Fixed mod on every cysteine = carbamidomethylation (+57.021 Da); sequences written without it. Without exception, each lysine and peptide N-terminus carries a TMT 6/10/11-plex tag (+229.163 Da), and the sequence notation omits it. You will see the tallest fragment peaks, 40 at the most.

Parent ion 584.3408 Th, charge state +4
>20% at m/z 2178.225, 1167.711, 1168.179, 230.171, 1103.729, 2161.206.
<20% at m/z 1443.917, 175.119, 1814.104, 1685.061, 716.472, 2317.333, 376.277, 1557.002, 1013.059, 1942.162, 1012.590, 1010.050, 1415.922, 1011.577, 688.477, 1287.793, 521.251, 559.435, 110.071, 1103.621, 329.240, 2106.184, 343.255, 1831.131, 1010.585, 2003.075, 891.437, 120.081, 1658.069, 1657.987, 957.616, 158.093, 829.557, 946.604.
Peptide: KELQKELQEQMSR
Confidence in the match: 0.99
Could also be: none in contention
Elemental formula: C92[13C]12H179N24[15N]3O30S
Monoisotopic mass: 2333.3346 Da
Error: -0.2 ppm
Explained intensity: 32%
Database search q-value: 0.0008
Protein: eIF5-mimic protein 2 (BZW1, Q7L1Q6)
Location: 255-267
Species: Homo sapiens
Measured neutral mass: 2333.334 Da
Order taken from the database: K1-E2, K5-E6, M11-S12
Ions assigned:
  158.093 y1-NH3+
  175.119 y1+
  230.171 cleaved tag
  521.251 y4+
  559.435 a1+
  688.477 a2+
  716.472 b2+
  829.557 b3+
  891.437 y7+
  957.616 b4+
  1415.922 a6+
  1443.917 b6+
  1557.002 b7+
  1685.061 b8+
  1814.104 b9+
  1942.162 b10+

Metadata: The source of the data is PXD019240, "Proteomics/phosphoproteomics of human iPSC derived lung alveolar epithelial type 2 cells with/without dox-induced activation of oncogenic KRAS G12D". The material is from Homo sapiens. Conditions of this sample: strain: iPSC line with NKX2-1 GFP and SFTPC tdTomato reporters; material: iPSC-derived alveolar epithelial type 2 cells; genotype: doxycycline-inducible KRAS G12D in AAVS1; extract: whole proteome; tmt mix: doxycycline vs vehicle. Digestion of the proteins employed trypsin. Instrument: Q Exactive HF-X. Note that fragments of known charge are reported as if singly charged.